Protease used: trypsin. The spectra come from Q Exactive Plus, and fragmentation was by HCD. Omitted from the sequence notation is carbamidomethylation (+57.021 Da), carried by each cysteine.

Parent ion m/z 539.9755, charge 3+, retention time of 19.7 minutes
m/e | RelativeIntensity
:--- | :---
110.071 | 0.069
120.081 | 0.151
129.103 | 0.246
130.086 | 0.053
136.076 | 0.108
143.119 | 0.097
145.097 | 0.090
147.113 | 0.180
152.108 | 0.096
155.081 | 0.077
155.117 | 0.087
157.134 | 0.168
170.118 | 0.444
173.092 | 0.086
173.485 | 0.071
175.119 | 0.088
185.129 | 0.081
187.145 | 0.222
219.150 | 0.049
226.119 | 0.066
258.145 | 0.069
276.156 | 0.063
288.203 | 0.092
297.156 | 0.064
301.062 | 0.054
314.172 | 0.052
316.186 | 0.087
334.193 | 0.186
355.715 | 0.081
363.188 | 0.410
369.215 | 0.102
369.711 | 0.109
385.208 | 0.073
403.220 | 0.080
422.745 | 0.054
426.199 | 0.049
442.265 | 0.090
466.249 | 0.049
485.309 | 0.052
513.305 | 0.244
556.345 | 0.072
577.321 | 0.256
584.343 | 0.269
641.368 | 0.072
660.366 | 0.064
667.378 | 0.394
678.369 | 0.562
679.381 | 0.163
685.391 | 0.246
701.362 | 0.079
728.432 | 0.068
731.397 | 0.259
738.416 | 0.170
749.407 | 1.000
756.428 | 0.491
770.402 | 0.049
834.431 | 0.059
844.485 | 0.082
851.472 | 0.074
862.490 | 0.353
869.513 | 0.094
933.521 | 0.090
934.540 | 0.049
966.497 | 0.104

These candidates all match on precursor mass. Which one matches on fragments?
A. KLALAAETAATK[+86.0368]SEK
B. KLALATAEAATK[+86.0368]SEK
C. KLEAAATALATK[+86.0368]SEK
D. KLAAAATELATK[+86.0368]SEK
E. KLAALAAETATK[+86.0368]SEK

Choice C, KLEAAATALATK[+86.0368]SEK.

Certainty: probable, 90%
Peak annotations:
mz,ion
749.407,y(6)
678.369,y(5)
756.428,b(8)
363.188,y(3)
667.378,b(7)-H2O
862.490,y(7)
584.343,b(6)
731.397,y(6)-H2O
577.321,y(4)
685.391,b(7)
129.103,y(1)-H2O
513.305,b(5)
334.193,b(7)-H2O^2
147.113,y(1)
738.416,b(8)-H2O
157.134,int(AL-CO)
369.711,b(8)-H2O^2
869.513,b(9)
442.265,b(4)
933.521,y(8)
316.186,int(TK[+86.0368])
173.092,y(3)-H2O^2
844.485,y(7)-H2O
185.129,int(AL)
403.220,int(TK[+86.0368]S)
385.208,int(LEAA)
556.345,a(6)
258.145,y(2)-H2O
728.432,a(8)
276.156,y(2)
422.745,y(7)-H2O^2
130.086,y(1)-NH3
485.309,a(5)
314.172,int(LEA)